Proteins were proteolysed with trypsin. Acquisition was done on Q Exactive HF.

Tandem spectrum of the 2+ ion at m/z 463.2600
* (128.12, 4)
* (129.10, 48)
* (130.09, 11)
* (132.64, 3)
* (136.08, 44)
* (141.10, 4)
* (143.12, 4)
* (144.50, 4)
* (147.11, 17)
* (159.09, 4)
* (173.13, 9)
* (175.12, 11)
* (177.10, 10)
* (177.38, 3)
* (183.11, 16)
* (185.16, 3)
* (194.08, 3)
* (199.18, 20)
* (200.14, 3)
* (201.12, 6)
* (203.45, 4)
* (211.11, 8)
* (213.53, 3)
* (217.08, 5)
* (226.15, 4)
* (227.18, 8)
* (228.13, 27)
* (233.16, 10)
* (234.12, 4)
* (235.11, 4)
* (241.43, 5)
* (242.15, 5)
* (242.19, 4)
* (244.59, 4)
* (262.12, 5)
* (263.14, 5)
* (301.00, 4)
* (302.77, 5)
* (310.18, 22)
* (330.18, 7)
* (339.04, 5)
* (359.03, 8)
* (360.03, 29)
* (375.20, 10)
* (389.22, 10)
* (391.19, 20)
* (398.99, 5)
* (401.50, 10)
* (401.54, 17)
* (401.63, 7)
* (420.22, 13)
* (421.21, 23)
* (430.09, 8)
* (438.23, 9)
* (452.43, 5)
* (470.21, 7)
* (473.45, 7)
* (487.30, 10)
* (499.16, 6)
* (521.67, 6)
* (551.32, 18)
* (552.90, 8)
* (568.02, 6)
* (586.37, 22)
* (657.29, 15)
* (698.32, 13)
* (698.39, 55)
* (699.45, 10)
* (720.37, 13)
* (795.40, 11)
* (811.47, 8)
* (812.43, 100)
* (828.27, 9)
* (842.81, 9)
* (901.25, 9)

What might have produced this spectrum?
INFIQYK
Confidence in the match: confident

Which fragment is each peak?
y1-H2O at 129.10; y1-NH3 at 130.09; imm Y at 136.08; y1 at 147.11; a2 at 200.14; b2-NH3 at 211.11; b2 at 228.13; int. NF-CO at 234.12; int. IQ at 242.15; int. NF at 262.12; y2 at 310.18; b3 at 375.20; int. FIQ at 389.22; y3-H2O at 420.22; y3-NH3 at 421.21; y3 at 438.23; y4 at 551.32; y5 at 698.39; y6-NH3 at 795.40; y6 at 812.43

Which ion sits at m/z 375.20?
The signal at m/z 375.20 corresponds to b3, namely the first 3 residues (INF), charge 1+.